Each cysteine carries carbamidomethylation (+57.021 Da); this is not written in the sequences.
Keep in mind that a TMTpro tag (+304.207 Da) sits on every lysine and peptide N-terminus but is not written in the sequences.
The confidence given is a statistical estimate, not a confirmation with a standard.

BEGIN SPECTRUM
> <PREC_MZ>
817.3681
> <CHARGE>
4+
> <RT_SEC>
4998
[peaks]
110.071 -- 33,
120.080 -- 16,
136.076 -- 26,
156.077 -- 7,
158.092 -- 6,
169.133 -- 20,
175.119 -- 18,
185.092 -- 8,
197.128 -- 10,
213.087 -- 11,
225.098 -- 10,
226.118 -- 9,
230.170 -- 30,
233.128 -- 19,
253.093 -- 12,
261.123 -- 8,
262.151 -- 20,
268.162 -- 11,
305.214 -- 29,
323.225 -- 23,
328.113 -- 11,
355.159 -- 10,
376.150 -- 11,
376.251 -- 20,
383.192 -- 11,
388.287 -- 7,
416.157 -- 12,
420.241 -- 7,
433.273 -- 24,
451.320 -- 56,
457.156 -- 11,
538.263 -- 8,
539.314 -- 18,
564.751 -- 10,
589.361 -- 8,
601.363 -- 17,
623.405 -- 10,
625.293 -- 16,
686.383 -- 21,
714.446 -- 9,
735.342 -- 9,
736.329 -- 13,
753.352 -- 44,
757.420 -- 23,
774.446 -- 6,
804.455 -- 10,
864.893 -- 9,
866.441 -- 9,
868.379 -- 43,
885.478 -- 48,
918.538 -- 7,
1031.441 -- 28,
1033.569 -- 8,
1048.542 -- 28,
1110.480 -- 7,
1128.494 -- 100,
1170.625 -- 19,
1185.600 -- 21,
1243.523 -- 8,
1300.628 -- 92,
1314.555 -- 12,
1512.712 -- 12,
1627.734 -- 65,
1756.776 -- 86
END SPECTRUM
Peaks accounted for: y1 (175.119) | y2 (262.151) | y4 (538.263) | y5 (625.293) | y6 (753.352) | y7 (868.379) | y8 (1031.441) | y9 (1128.494) | y9²⁺ (564.751) | y10 (1243.523) | y11 (1314.555) | b1 (376.251) | b2 (539.314) | b3 (686.383) | b4 (757.420) | b5 (885.478) | b6 (1048.542) | b7 (1185.600) | b8 (1300.628) | b10 (1512.712) | b11 (1627.734) | b12 (1756.776) | y1-NH3 (158.092) | y4-NH3²⁺ (261.123) | y6-H2O (735.342) | y6-NH3 (736.329) | y9-H2O (1110.480) | int(PV-CO) (169.133) | int(DP-CO) (185.092) | int(PV) (197.128) | int(DP) (213.087) | int(HD-CO) (225.098) | int(HD) (253.093) | int(DPD) (328.113) | int(DPY) (376.150) | int(PVAD) (383.192) | int(YHD) (416.157) | int(PDDE) (457.156) | immonium H (110.071) | immonium F (120.080) | immonium Y (136.076) | tag ion (305.214)
Matches:
#1 AYFAQYHDPDDEPVADPYDQSFESR, probability 99%
Modifications: only the fixed ones
Chemical formula: C140[13C]7H201N33[15N]2O50
Calculated mass: 3265.4437 Da
Precursor mass error: -0.1 ppm
Source protein: Mitogen-activated protein kinase 14 (Mapk14, P47811)
Protein positions: 306-330
Neutral mass: 3265.443 Da
Order not fixed by the main ion series: P9-D10, P13-V14, F22-E23

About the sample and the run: organism=Mus musculus. The digest was prepared with trypsin. The experiment used Orbitrap Fusion Lumos as its mass spectrometer.